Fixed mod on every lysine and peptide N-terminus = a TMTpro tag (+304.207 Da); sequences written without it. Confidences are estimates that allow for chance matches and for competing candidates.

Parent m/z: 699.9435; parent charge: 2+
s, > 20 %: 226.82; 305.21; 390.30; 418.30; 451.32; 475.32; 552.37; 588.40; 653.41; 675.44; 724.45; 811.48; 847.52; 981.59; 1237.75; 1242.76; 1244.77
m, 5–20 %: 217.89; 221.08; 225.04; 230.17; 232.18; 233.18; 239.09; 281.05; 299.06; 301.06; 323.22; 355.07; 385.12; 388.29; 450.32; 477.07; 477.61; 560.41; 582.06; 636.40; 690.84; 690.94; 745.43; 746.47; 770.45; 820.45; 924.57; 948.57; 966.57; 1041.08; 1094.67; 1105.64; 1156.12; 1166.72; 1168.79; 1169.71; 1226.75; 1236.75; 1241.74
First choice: IGISATTK
Match confidence: 0.99
PTMs: only the fixed ones
Formula: C50[13C]14H113N11[15N]4O18
Mass error: -1.0 ppm
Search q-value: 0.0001
Source protein: Lipid/polyisoprenoid-binding YceI-like domain-containing protein (Bd2836, Q6MJE2)
Protein positions: 133-140
Organism: Bdellovibrio bacteriovorus
Neutral mass: 1397.872 Da
Interpreted peaks:
* 451.32 = y1+
* 418.30 = b1+
* 981.59 = y7+
* 305.21 = cleaved tag
* 811.48 = y5+
* 588.40 = b3+
* 475.32 = b2+
* 653.41 = y3+
* 552.37 = y2+
* 390.30 = a1+
* 847.52 = b6+
* 675.44 = b4+
* 724.45 = y4+
* 746.47 = b5+
* 690.94 = precursor-H2O++
* 924.57 = y6+
* 948.57 = b7+
* 560.41 = a3+

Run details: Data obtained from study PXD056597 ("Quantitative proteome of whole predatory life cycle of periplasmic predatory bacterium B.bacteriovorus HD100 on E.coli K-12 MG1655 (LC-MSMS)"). Species: Bdellovibrio bacteriovorus HD100. Conditions of this sample: strain: HD100 and K-12 MG1655; material: cell pellet; genotype: wild type; medium: Ca/HEPES buffer. The proteins underwent trypsin digestion. The instrument used was Orbitrap Fusion Lumos.